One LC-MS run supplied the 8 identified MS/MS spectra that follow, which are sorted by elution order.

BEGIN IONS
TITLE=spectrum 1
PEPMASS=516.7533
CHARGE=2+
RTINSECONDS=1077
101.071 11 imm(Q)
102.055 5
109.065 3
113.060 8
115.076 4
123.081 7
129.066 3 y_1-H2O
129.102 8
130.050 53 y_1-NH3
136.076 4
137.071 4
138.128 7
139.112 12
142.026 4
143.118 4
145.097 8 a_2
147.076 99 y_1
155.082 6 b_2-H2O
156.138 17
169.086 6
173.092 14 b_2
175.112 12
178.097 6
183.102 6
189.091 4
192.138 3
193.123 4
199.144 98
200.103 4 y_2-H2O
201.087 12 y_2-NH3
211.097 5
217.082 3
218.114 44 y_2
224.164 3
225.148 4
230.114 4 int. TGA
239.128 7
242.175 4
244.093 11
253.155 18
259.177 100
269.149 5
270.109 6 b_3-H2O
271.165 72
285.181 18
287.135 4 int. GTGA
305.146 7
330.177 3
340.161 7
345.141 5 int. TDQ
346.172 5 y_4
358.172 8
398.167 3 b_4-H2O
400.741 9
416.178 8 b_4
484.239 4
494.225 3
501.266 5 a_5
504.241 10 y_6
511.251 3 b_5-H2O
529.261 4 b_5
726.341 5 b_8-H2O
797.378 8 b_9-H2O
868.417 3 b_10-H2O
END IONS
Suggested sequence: ATDQLGTGAAQ, probability 0.99
Mods: none | Matched intensity: 39% | Cleavages seen: 6 of 10 | Neutral mass: 1031.492 Da

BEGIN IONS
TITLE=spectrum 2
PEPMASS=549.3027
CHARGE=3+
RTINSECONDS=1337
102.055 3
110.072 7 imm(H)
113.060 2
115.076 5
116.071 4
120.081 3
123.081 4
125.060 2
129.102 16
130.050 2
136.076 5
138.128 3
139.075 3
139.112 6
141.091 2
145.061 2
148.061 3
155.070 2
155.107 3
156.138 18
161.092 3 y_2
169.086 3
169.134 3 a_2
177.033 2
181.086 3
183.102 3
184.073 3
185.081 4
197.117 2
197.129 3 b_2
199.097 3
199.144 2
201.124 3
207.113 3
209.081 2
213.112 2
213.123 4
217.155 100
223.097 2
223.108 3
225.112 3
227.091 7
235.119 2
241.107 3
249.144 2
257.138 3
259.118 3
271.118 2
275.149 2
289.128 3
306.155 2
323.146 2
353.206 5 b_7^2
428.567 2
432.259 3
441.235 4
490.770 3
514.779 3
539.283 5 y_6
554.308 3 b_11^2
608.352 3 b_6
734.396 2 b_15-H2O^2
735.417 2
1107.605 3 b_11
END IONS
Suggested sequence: PVSRPAPPPAHPPPSAA, probability 0.90
Mods: none | Matched intensity: 11% | Cleavages seen: 5 of 16 | Neutral mass: 1644.886 Da

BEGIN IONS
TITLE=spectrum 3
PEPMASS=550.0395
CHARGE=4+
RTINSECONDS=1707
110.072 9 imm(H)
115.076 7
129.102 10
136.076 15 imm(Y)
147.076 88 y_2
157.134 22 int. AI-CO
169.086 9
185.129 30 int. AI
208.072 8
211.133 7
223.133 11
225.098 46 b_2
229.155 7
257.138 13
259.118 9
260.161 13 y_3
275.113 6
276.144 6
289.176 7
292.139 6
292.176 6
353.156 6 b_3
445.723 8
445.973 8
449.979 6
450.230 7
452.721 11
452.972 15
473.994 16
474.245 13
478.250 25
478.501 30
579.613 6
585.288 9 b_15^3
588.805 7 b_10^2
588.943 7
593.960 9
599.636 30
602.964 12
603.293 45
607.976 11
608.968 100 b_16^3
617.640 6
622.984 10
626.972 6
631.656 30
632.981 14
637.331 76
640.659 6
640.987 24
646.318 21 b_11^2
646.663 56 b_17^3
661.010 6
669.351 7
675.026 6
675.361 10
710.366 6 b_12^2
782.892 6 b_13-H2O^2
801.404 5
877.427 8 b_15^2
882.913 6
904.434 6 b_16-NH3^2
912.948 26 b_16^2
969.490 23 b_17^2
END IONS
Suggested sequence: SHQKRAPSFHDKYGNAILAG, probability 0.90
Mods: none | Matched intensity: 46% | Cleavages seen: 9 of 19 | Neutral mass: 2196.129 Da

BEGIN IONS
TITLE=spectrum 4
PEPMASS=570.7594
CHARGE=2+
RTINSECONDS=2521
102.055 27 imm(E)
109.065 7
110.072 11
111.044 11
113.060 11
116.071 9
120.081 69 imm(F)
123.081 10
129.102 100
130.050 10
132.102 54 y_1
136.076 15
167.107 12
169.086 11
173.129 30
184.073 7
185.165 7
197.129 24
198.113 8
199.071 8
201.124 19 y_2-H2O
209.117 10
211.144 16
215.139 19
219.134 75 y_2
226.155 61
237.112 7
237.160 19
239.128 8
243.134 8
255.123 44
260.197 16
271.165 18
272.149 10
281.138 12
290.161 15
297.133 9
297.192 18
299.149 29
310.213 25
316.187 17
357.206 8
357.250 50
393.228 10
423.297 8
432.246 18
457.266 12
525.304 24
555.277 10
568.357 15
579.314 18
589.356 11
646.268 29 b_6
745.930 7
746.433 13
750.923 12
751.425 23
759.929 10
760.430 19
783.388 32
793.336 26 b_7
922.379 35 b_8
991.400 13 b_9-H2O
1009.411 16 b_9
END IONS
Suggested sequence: KSGEEDFESL, probability 0.90
Mods: none | Matched intensity: 27% | Cleavages seen: 4 of 9 | Neutral mass: 1139.504 Da

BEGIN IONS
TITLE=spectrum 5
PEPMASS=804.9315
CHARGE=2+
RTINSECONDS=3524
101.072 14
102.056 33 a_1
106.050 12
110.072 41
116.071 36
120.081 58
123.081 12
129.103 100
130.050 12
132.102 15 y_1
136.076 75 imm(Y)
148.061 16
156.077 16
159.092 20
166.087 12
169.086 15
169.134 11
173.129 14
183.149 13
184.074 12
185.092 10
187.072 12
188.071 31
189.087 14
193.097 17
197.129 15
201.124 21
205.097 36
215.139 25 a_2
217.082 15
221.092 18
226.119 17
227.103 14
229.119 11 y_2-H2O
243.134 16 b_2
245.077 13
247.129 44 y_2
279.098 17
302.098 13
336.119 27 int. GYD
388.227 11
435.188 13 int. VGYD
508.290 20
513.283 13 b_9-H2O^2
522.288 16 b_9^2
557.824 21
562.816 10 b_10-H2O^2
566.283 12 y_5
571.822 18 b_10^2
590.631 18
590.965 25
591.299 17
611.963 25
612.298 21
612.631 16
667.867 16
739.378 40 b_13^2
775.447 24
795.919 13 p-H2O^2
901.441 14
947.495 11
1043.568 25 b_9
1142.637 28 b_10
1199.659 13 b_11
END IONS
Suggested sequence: ELRKGMNTLVGYDL, probability 0.90
Mods: none | Matched intensity: 33% | Cleavages seen: 6 of 13 | Neutral mass: 1607.848 Da

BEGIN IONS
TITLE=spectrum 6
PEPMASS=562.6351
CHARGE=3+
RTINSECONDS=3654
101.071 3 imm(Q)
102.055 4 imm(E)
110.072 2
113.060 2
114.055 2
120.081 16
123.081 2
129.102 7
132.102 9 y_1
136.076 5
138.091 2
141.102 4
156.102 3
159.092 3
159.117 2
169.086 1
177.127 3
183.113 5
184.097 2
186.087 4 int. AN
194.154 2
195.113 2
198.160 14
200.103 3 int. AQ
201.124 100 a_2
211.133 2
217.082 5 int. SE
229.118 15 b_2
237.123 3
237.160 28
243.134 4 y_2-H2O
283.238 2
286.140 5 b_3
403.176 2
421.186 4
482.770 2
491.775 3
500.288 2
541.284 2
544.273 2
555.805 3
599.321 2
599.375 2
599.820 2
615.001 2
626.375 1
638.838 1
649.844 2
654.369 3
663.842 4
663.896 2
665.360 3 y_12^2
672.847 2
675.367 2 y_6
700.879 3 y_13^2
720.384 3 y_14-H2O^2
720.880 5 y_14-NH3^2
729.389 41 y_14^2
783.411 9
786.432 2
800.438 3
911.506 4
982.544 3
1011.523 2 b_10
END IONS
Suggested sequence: DLGAARANLEKAQSEL, probability 0.90
Mods: none | Matched intensity: 55% | Cleavages seen: 5 of 15 | Neutral mass: 1684.883 Da

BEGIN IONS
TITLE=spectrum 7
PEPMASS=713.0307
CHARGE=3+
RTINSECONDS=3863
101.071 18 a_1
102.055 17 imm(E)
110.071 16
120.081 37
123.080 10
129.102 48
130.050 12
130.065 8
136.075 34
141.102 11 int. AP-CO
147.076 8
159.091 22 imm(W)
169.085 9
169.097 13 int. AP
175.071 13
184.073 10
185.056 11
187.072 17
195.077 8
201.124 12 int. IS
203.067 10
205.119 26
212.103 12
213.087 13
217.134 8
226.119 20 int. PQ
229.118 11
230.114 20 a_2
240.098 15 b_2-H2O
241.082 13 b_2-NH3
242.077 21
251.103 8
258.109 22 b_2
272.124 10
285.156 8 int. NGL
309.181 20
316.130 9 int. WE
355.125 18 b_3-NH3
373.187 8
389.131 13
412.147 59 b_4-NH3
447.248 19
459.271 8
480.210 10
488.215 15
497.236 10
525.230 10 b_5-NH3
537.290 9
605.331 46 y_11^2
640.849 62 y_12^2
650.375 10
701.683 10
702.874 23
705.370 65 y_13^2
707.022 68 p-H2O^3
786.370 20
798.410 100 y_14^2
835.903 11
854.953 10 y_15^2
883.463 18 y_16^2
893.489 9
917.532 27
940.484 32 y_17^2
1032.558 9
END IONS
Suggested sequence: QENGLWEAPQISCVPRRPG, probability 0.90
Mods: none | Matched intensity: 54% | Cleavages seen: 7 of 18 | Neutral mass: 2136.070 Da

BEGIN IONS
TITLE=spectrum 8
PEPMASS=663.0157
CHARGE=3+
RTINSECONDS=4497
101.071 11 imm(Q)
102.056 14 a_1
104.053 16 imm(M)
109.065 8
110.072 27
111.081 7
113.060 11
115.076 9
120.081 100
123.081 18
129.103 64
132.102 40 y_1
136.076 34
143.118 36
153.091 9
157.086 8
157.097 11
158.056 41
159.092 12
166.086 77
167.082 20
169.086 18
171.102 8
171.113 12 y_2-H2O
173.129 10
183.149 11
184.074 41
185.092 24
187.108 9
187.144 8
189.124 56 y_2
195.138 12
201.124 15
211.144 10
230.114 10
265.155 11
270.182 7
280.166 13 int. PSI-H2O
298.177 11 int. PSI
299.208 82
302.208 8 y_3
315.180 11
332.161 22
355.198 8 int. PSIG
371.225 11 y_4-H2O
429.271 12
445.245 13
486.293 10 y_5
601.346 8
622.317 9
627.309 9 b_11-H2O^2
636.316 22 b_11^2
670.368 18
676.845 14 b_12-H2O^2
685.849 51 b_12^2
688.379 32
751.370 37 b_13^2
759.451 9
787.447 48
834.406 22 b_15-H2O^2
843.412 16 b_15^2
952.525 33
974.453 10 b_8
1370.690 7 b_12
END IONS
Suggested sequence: EDRKQSTEPSIVMPSIGL, probability 0.90
Mods: none | Matched intensity: 29% | Cleavages seen: 7 of 17 | Neutral mass: 1986.025 Da

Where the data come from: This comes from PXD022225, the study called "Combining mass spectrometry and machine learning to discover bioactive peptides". The biological source of the sample is Mus musculus. Peptidome map of seven metabolically active mouse tissues (liver, muscle, ileum, brain, pancreas, epididymal and subcutaneous fat) from four diabetes-research mouse groups: leptin receptor-deficient db/db versus db/+ on C57BL/KS, and C57BL/6J on low-fat versus high-fat diet, with 12 animals per group. The data were used to train a machine learning model that ranks candidate bioactive peptides, some of which were then tested for function. The sample: material: brain; strain: C57BL/KS; genotype: Lepr db/+; health: lean control; time: age 15 weeks. Protease: none. Fragmented by HCD.